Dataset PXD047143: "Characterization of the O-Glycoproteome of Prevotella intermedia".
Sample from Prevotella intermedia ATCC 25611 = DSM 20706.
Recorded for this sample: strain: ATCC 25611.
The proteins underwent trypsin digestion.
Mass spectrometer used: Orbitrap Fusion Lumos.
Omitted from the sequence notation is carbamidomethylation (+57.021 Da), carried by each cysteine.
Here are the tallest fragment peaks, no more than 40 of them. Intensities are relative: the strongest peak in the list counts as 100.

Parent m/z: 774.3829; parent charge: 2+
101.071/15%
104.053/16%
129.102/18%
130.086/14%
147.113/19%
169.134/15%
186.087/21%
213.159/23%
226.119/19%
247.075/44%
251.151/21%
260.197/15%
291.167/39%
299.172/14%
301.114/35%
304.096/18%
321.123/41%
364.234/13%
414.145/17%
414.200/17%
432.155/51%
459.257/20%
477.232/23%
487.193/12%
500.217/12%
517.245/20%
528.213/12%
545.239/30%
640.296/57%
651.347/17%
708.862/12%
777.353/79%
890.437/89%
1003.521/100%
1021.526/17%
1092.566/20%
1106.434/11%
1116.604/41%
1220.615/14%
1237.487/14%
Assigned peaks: 147.11 [y1] | 291.17 [y3] | 477.23 [y5] | 640.30 [y6] | 777.35 [y7] | 890.44 [y8] | 1003.52 [y9] | 1116.60 [y10] | 651.35 [y12++] | 708.86 [y13++] | 247.08 [b2] | 304.10 [b3] | 432.16 [b4] | 545.24 [b5] | 129.10 [y1-H2O] | 130.09 [y1-NH3] | 414.15 [b4-H2O] | 528.21 [b5-NH3] | 517.25 [a5] | 186.09 [int. GQ] | 251.15 [int. IH] | 299.17 [int. GQI] | 301.11 [int. DGQ] | 364.23 [int. IIH] | 414.20 [int. DGQI] | 487.19 [int. HYAD] | 101.07 [imm. Q] | 104.05 [imm. M]
Possible identities:
* MDGQIIIHYADGSK - 0.99
Formula: C67H106N18O22S
Error: +4.0 ppm
Matched intensity: 80%
Bond coverage: 11 of 13
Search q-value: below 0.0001
Measured neutral mass: 1546.751 Da
Order not shown by the fragments: A10-D11, G12-S13